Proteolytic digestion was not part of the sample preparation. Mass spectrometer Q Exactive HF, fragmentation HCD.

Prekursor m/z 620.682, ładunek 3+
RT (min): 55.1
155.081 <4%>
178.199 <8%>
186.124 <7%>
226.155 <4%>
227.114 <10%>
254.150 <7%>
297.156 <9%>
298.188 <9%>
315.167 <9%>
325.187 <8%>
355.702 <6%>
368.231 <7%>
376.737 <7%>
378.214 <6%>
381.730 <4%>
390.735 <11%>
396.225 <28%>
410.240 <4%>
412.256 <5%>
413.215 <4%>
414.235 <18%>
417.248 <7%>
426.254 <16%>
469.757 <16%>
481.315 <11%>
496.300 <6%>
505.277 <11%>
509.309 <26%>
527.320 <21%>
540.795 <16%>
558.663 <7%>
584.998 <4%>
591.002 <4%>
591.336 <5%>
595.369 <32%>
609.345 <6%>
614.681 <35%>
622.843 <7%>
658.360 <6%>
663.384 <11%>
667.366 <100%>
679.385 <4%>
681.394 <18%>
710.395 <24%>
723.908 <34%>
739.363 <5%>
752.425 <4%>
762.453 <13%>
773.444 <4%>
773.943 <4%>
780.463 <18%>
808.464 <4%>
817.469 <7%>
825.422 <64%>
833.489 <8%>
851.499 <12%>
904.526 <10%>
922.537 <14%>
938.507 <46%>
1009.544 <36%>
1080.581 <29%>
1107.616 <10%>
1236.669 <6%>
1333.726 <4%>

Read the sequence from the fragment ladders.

Converting the precursor at m/z 620.682 (3+) to neutral mass gives 1859.024 Da.

The y ladder begins at 19.018 (water plus a proton) and is read from the C-terminus:
y2 227.114: +208.096 = a gap that could be A + H
y4 496.300: +269.186 = a gap that could be L/I + R
y5 595.369: +99.069 = V
y6 710.395: +115.026 = D
y7 825.422: +115.027 = D
y8 938.507: +113.085 = L/I
y9 1009.544: +71.037 = A
y10 1080.581: +71.037 = A
y? 1236.669: +156.088 = a gap that could be R, or G + V
y? 1333.726: +97.057 = P
Going from the last y ion to the whole peptide (MH+): 526.31 = an unread stretch

Series: b; read from: N-terminus; start: a proton (1.007):
b? 315.167: +314.160 = a gap that could be K + W
b? 414.235: +99.068 = V
b? 527.320: +113.085 = L/I
b? 681.394: +154.074 = a gap that could be G + P
b? 780.463: +99.069 = V
b? 851.499: +71.036 = A
b? 922.537: +71.038 = A

Given the precursor mass, the b ion at 681.394 and the y ion at 1236.669 break bonds that are 57.02 apart: G

Combined: (314.160 Da)VLPGVAALDDV(269.186 Da)(208.096 Da). These steps give only the mass of each gap. Leu and Ile weigh the same, so both are written L.

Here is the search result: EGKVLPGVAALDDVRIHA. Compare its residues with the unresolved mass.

The gap of 314.160 is EGK, calculated 314.159.
The gap of 269.186 is RI, calculated 269.185.
The gap of 208.096 is HA, calculated 208.096.
Whole peptide: calculated 1859.026 Da, measured 1859.024.

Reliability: 99%
Peak annotations:
ion	m/z
y2	227.114
y4	496.300
y5	595.369
y5++	298.188
y6	710.395
y6++	355.702
y7	825.422
y7++	413.215
y8	938.507
y8++	469.757
y9	1009.544
y9++	505.277
y10	1080.581
y10++	540.795
y12	1236.669
y13	1333.726
y13++	667.366
y14++	723.908
y15++	773.444
y16+++	558.663
b3	315.167
b4	414.235
b5	527.320
b7	681.394
b8	780.463
b8++	390.735
b9	851.499
b9++	426.254
b10	922.537
b16++	817.469
y13-H2O++	658.360
b3-H2O	297.156
b4-H2O	396.225
b5-H2O	509.309
b7-H2O	663.384
b8-H2O	762.453
b8-H2O++	381.730
b9-H2O	833.489
b9-H2O++	417.248
b10-H2O	904.526
b16-H2O++	808.464
precursor-H2O+++	614.681
internal PG	155.081
internal GK	186.124
internal PGV	254.150
internal PGVA	325.187
y15++ M+1	773.943